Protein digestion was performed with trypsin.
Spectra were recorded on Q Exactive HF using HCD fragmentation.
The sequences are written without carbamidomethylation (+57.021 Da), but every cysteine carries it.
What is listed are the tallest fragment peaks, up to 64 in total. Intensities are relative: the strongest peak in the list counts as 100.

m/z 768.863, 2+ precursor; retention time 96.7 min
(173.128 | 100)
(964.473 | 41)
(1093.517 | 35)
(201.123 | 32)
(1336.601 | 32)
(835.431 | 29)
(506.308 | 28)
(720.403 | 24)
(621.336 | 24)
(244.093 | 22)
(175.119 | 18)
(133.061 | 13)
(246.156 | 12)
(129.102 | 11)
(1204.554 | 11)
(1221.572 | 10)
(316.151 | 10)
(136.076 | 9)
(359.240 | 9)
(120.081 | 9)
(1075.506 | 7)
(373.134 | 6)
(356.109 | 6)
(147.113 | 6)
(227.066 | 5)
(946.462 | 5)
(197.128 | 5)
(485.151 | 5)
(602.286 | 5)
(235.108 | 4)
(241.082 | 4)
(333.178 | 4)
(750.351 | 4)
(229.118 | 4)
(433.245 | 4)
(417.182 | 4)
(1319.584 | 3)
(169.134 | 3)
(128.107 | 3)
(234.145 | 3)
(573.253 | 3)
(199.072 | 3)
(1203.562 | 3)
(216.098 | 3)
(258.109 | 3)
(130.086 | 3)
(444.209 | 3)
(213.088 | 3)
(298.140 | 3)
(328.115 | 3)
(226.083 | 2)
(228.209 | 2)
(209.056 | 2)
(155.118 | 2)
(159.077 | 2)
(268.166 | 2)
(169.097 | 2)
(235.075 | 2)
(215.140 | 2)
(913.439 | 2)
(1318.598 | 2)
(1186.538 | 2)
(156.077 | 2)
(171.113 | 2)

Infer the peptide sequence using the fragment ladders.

For precursor m/z 768.863 and charge 2+: neutral mass 1535.711 Da.

The y-ion series, read from the C-terminus, with a start of 19.018 (water plus a proton):
y1 175.119: +156.101 = R
y2 246.156: +71.037 = A
y3 359.240: +113.084 = L/I
y4 506.308: +147.068 = F
y5 621.336: +115.028 = D
y6 720.403: +99.067 = V
y7 835.431: +115.028 = D
y8 964.473: +129.042 = E
y9 1093.517: +129.044 = E
y10 1221.572: +128.055 = Q
y11 1336.601: +115.029 = D
Step from the final y ion to the whole peptide (MH+): 200.12 = a gap (could be L/I + S, or T + V, in either order)

The b-ion series, read from the N-terminus, with a start of 1.007 (one proton):
b2 201.123: +200.116 = a gap (could be L/I + S, or T + V, in either order)
b3 316.151: +115.028 = D
b4 444.209: +128.058 = Q
b5 573.253: +129.044 = E

Partial sequence: (200.116 Da)DQEEDVDFLAR. Leu and Ile weigh the same, so both are written L.

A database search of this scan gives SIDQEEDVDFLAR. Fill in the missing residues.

SI accounts for the 200.116 gap (calc. 200.116).
The peptide's calculated mass is 1535.710 Da.

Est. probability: 99%
Ion assignments:
- 120.081: F immonium
- 173.128: a2
- 175.119: y1
- 201.123: b2
- 216.098: internal DQ-CO
- 229.118: internal ID
- 244.093: internal DQ
- 246.156: y2
- 258.109: internal QE
- 298.140: b3-H2O
- 316.151: b3
- 359.240: y3
- 373.134: internal DQE
- 444.209: b4
- 506.308: y4
- 573.253: b5
- 602.286: y10-H2O++
- 621.336: y5
- 720.403: y6
- 835.431: y7
- 946.462: y8-H2O
- 964.473: y8
- 1075.506: y9-H2O
- 1093.517: y9
- 1203.562: y10-H2O
- 1204.554: y10-NH3
- 1221.572: y10
- 1318.598: y11-H2O
- 1319.584: y11-NH3
- 1336.601: y11